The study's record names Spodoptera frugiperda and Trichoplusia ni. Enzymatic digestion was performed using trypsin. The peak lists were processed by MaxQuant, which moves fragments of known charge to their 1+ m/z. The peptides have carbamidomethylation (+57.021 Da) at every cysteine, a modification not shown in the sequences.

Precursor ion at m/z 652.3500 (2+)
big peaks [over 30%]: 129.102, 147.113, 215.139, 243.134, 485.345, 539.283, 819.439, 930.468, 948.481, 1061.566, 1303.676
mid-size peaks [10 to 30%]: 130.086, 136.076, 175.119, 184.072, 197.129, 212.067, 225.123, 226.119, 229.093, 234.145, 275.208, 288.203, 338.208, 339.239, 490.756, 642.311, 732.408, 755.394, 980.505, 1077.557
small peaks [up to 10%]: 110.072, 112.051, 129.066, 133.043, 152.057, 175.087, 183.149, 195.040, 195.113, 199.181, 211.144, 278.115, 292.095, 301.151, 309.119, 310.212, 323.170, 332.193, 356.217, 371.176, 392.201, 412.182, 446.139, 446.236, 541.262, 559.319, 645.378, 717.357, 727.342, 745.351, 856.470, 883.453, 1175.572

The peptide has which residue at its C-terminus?
The residue is lysine (K).

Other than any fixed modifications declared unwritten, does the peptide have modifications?
Negative.

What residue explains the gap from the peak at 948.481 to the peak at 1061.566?
Delta = 113.085; match: leucine or isoleucine (L/I) (residue mass 113.084).

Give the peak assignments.
147.113 → y1+ +K
275.208 → y2+ +K
485.345 → y4+ +PL
645.378 → y5+ +C
732.408 → y6+ +S
819.439 → y7+ +S
948.481 → y8+ +E
1061.566 → y9+ +I
243.134 → b2+ +EL
356.217 → b3+ +I
129.102 → y1-H2O+
130.086 → y1-NH3+
930.468 → y8-H2O+
225.123 → b2-H2O+
338.208 → b3-H2O+
215.139 → a2+
183.149 → int PL-CO
211.144 → int PL
339.239 → int PLK
371.176 → int CPL
133.043 → immonium C(cam)

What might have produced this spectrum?
1. ELIESSCPLKK (prob. 99%)

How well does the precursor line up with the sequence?
The m/z should be 652.3499 in theory, so the error is +0.1 ppm.